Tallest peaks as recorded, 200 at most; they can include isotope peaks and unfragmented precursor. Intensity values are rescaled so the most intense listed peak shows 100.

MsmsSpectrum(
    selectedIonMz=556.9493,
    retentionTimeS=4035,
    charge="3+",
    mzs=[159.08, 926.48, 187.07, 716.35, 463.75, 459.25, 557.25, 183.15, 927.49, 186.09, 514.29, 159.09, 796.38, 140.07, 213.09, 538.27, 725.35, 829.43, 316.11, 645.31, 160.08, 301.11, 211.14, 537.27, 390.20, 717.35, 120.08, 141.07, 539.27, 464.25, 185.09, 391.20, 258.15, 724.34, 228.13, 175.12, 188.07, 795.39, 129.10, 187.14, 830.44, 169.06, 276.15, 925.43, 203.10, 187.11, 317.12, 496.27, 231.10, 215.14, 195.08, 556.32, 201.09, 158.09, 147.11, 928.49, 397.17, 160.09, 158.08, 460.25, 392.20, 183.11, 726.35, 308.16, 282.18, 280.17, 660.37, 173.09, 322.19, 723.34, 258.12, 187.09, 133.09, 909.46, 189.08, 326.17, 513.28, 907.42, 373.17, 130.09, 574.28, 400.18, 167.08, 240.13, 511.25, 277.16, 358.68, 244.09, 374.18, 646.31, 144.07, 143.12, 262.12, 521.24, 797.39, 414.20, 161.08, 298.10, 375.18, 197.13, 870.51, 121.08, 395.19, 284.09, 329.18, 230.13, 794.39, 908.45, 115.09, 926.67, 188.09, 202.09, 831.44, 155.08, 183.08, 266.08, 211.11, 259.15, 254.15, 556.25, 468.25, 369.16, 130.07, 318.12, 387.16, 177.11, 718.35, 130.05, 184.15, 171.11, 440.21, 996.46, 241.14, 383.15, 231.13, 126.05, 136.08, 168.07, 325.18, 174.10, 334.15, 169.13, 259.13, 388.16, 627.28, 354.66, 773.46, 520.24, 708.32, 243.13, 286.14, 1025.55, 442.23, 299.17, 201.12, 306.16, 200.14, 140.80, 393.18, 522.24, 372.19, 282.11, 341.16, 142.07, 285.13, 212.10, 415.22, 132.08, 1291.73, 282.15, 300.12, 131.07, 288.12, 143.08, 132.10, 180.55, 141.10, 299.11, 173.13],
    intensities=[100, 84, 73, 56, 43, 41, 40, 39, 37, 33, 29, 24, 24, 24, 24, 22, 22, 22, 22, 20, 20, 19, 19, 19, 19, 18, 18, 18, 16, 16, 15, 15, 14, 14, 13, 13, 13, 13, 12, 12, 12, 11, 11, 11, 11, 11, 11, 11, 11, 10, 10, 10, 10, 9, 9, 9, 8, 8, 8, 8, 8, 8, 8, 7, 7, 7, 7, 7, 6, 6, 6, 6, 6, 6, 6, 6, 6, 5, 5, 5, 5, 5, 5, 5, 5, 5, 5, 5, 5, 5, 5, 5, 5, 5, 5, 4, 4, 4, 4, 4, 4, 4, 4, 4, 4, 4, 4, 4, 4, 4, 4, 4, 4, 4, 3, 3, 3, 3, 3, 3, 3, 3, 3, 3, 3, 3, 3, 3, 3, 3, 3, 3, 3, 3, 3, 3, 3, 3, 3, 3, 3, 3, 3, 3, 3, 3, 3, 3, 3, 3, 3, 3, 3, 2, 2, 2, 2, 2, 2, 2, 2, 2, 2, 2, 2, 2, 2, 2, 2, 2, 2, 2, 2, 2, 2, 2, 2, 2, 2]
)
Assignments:
175.12	y1 +R
322.19	y2 +F
459.25	y3 +H
230.13	y3^2
574.28	y4 +D
645.31	y5 +A
716.35	y6 +A
358.68	y6^2
829.43	y7 +L
415.22	y7^2
926.48	y8 +P
463.75	y8^2
1025.55	y9 +V
513.28	y9^2
231.10	b2 +ET
158.09	y1-17
442.23	y3-17
909.46	y8-17
213.09	b2-18
326.17	b3-18
440.21	b4-18
511.25	b5-18
725.35	b7-18
203.10	a2
282.18	internal-PLA
286.14	internal-ADV
299.17	internal-LNA
301.11	internal-NAD
329.18	internal-TLN
400.18	internal-NADV
414.20	internal-LNAD
468.25	internal-PLAAD
120.08	F immonium
121.08	F immonium M+1
460.25	y3 M+1
464.25	y8^2 M+1
646.31	y5 M+1
717.35	y6 M+1
718.35	y6 M+2
830.44	y7 M+1
831.44	y7 M+2
927.49	y8 M+1
928.49	y8 M+2
Putative peptide: ETLNADVPLAADHFR
Conf.: secure
Modifications: none | Calculated monoisotopic mass: 1667.8267 Da | Share of listed intensity explained: 34% | Bond coverage: 10 of 14 | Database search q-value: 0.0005 | Precursor neutral mass: 1667.826 Da

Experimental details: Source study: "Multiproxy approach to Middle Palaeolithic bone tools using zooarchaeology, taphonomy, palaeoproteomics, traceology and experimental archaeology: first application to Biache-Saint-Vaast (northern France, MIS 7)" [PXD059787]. Cleaved with trypsin. Fragmentation used: HCD.